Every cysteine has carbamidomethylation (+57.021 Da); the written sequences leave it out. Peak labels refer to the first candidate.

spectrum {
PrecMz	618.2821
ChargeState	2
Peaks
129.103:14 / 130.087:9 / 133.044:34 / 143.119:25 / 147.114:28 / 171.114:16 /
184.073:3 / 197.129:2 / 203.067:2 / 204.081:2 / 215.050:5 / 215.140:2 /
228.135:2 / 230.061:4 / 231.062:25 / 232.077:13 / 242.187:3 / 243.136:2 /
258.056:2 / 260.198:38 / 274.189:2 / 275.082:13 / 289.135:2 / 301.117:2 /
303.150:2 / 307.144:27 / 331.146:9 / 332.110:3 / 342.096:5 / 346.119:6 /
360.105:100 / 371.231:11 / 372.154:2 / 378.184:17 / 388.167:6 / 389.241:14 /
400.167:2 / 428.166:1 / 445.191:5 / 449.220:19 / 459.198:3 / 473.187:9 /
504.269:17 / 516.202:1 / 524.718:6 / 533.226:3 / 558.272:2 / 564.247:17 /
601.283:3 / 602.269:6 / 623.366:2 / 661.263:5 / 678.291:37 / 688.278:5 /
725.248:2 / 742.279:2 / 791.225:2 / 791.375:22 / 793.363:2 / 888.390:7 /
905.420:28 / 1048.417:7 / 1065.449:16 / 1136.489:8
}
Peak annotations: 678.291 (y6), 133.044 (imm(C(cam))), 905.420 (y8), 147.114 (y1), 307.144 (y2), 143.119 (a2), 791.375 (y7), 449.220 (y4), 378.184 (y3), 564.247 (y5), 171.114 (b2), 1065.449 (y9), 129.103 (y1-H2O), 275.082 (int. CN), 232.077 (int. AC), 130.087 (y1-NH3), 331.146 (b3), 1136.489 (y10), 888.390 (y8-NH3), 1048.417 (y9-NH3), 388.167 (int. CNL), 524.718 (y9-NH3++), 346.119 (int. ACN), 661.263 (y6-NH3), 445.191 (b4), 533.226 (y9++), 289.135 (y2-H2O), 372.154 (int. NDAA), 301.117 (int. NDA), 228.135 (int. NL), 204.081 (int. AC-CO), 558.272 (b5), 303.150 (a3), 428.166 (b4-NH3)
Likeliest peptide: VACNLNDAACK
Posterior probability: 0.99
Modifications: only the fixed ones
Elemental formula: C48H82N16O18S2
Share of listed intensity explained: 60%
Cleavages seen: 10 of 10
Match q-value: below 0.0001
Observed mass: 1234.550 Da
Order taken from the database: none

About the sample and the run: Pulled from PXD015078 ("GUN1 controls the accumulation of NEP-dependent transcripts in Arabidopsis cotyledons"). Sample: Arabidopsis thaliana. Recorded for this sample: strain: Col-0; genotype: wild type; material: seedlings (cotyledons); treatment: lincomycin; time: 6 days after sowing; extract: soluble protein fraction. Proteins were cut into peptides with trypsin. Instrument used: Q Exactive.